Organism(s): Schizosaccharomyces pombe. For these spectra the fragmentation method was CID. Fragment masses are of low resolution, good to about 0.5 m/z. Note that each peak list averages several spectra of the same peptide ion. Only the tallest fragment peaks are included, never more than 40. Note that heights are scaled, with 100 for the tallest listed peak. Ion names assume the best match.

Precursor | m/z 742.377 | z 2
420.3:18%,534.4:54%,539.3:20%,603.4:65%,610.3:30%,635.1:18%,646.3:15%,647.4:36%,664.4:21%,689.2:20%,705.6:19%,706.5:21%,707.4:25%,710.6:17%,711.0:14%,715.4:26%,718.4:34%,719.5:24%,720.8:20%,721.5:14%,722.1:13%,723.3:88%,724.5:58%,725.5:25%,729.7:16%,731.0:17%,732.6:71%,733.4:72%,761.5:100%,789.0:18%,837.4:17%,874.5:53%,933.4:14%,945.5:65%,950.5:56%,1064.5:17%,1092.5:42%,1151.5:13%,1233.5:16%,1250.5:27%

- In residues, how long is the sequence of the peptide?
  The peptide is 13 residues long.

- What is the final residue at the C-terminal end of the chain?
  Lysine, K.

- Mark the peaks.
  420.3: y4; 534.4: y5 +N; 647.4: y6 +I; 761.5: y7 +N; 874.5: y8 +L; 945.5: y9 +A; 1092.5: y10 +M(ox); 603.4: y11++ +L; 539.3: b4; 610.3: b5 +A; 723.3: b6 +L; 837.4: b7 +N; 950.5: b8 +I; 1064.5: b9 +N; 1151.5: b10 +S; 1250.5: b11 +V; 933.4: b8-NH3; 1233.5: b11-NH3; 733.4: precursor-H2O++

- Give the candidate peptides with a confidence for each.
    DYLM(ox)ALNINSVSK, very strong

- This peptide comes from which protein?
  Diacylglycerol O-acyltransferase 1 (dga1, O74850), residues 164 to 176.